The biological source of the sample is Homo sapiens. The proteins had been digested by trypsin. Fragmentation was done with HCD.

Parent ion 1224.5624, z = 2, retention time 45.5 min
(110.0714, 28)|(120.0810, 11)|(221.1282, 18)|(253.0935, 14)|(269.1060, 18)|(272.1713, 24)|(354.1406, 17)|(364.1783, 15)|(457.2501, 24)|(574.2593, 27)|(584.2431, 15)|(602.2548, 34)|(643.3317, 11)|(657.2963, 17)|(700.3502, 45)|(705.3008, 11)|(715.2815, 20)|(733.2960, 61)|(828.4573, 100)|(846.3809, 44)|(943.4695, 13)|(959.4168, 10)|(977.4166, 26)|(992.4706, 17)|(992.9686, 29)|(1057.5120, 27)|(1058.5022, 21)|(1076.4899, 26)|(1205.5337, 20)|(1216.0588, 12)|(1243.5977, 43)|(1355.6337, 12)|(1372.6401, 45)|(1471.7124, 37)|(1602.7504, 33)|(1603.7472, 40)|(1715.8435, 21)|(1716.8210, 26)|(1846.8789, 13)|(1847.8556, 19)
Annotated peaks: 110.0714 is immonium H, 120.0810 is immonium F, 221.1282 is a2+, 253.0935 is internal-DH, 269.1060 is internal-HM, 272.1713 is y2+, 354.1406 is internal-TDH, 457.2501 is y4+, 574.2593 is a5+, 584.2431 is b5-H2O+, 602.2548 is b5+, 643.3317 is y5+, 700.3502 is y6+, 705.3008 is a6+, 715.2815 is b6-H2O+, 733.2960 is b6+, 828.4573 is y7+, 846.3809 is b7+, 943.4695 is y8+, 959.4168 is b8-H2O+, 977.4166 is b8+, 992.4706 is y16++, 992.9686 is y16++ M+1, 1057.5120 is y9+, 1076.4899 is b9+, 1205.5337 is b10+, 1216.0588 is parent-NH3++, 1243.5977 is y10+, 1355.6337 is y11-NH3+, 1372.6401 is y11+, 1471.7124 is y12+, 1602.7504 is y13+, 1603.7472 is y13+ M+1, 1715.8435 is y14+, 1846.8789 is y15+
First choice: TFTDHMLMVEWNDKGWGQPR
Posterior probability: 99%
Molecular formula: C109H158N30O31S2; Theoretical neutral mass: 2447.1151 Da; Intensity explained: 91%; Bond coverage: 14 of 19; Source protein: Branched-chain-amino-acid aminotransferase, mitochondrial (BCAT2, O15382); Position in protein: 60-79